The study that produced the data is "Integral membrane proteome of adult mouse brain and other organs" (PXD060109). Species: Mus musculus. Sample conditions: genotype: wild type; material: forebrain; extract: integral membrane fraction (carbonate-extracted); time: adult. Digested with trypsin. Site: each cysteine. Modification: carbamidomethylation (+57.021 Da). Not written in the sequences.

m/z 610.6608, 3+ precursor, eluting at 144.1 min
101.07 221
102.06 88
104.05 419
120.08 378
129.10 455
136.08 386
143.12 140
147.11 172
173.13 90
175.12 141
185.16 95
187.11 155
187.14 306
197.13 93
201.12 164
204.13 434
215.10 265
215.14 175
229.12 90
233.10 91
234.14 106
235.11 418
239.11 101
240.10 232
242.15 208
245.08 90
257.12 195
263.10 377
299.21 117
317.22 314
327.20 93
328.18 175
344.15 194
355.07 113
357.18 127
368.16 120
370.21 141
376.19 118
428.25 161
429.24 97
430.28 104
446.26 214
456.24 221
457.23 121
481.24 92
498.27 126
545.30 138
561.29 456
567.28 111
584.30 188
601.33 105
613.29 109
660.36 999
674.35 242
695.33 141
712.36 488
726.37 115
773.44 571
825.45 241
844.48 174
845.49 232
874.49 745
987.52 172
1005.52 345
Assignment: VDLQQQIMTIVDELGK
P(correct): 0.99
Modified residues: none
Formula: C79H136N20O27S
Error: +0.1 ppm
Intensity explained: 70%
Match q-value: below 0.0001
Protein match: Alpha-tubulin N-acetyltransferase 1 (Atat1, Q8K341)
Residues: 37-52
Precursor neutral mass: 1828.961 Da
Order not fixed by the main ion series: V1-D2
Identified fragments: y1 = 147.11, y2 = 204.13, y3 = 317.22, y4 = 446.26, y5 = 561.29, y6 = 660.36, y7 = 773.44, y8 = 874.49, y9 = 1005.52, b2 = 215.10, b3 = 328.18, b4 = 456.24, b5 = 584.30, b6 = 712.36, b7 = 825.45, y1-H2O = 129.10, y3-H2O = 299.21, y4-H2O = 428.25, y4-NH3 = 429.24, y9-H2O = 987.52, b5-NH3 = 567.28, b6-NH3 = 695.33, a2 = 187.11, int TI-CO = 187.14, int TI-H2O = 197.13, int DL-CO = 201.12, int TI = 215.14, int DL = 229.12, int MT = 233.10, int LQ = 242.15, int DE = 245.08, int QQ = 257.12, int VDE = 344.15, int DLQ = 357.18, int LQQ = 370.21, int LQQQ = 498.27, imm. Q = 101.07, imm. E = 102.06, imm. M = 104.05